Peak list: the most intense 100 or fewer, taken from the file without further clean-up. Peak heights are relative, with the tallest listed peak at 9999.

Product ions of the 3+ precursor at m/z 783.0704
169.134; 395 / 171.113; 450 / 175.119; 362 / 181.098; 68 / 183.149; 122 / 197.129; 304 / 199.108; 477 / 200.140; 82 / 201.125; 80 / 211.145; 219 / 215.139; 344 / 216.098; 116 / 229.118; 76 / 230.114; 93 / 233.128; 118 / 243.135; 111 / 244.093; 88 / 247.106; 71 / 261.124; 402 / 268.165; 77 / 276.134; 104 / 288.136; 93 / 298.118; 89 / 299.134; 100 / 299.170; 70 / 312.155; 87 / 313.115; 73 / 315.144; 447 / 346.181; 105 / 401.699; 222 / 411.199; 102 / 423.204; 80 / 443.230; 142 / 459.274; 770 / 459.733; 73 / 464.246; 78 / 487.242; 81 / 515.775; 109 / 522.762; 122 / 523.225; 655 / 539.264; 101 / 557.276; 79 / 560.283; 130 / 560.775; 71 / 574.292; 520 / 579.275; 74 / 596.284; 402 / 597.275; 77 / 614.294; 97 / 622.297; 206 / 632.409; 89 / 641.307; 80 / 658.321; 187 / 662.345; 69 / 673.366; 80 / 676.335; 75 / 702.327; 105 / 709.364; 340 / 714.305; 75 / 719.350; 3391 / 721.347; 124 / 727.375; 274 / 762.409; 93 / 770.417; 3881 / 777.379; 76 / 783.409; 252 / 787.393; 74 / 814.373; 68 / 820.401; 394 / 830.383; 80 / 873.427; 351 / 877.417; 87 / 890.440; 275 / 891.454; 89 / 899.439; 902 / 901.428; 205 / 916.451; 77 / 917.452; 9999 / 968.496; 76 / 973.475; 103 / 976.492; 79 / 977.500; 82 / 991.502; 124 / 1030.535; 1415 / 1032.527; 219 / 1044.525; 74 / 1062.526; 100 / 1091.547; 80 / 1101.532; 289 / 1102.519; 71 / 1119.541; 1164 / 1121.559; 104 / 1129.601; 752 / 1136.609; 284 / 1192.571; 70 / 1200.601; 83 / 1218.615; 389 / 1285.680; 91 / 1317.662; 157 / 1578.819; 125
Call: EIWQGLYTAGVVLPTPVSTC(+57.02)R (0.90)
PTMs: carbamidomethylation on C20; Intensity explained: 71%; Backbone bonds with an ion: 16 of 20; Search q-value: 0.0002; Measured neutral mass: 2346.189 Da; Residues the ladder does not order: E1-I2, W3-Q4, S18-C20
Peak labels: internal PV-CO (169.134) | internal GL (171.113) | y1 (175.119) | internal PT-H2O (181.098) | internal LP-CO (183.149) | internal PV (197.129) | internal PT (199.108) | internal LP (211.145) | a2 (215.139) | internal TAG (230.114) | b2 (243.135) | internal QGL (299.170) | internal WQ (315.144) | y7-H2O++ (401.699) | b3-H2O (411.199) | y9++ (515.775) | y4 (523.225) | b4-H2O (539.264) | b4 (557.276) | b5-H2O (596.284) | b5-NH3 (597.275) | b5 (614.294) | y5 (622.297) | y6-NH3 (702.327) | b6-H2O (709.364) | y6 (719.350) | b6 (727.375) | y7 (820.401) | b7-NH3 (873.427) | b7 (890.440) | y8-H2O (899.439) | y8 (917.452) | b8-H2O (973.475) | b8 (991.502) | y9 (1030.535) | b9-H2O (1044.525) | b9 (1062.526) | a10 (1091.547) | b10-H2O (1101.532) | b10-NH3 (1102.519) | b10 (1119.541) | y10 (1129.601) | b11-H2O (1200.601) | b11 (1218.615) | y12 (1285.680)

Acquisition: Material from Verticillium dahliae JR2 was analysed. The sample: strain: JR2; material: mycelium; medium: simulated xylem medium; time: 2 days; extract: GFP pull-down eluate. Protease used: trypsin. Instrument = Q Exactive HF. Fragment m/z values are singly charged equivalents where a charge could be assigned, and as recorded otherwise.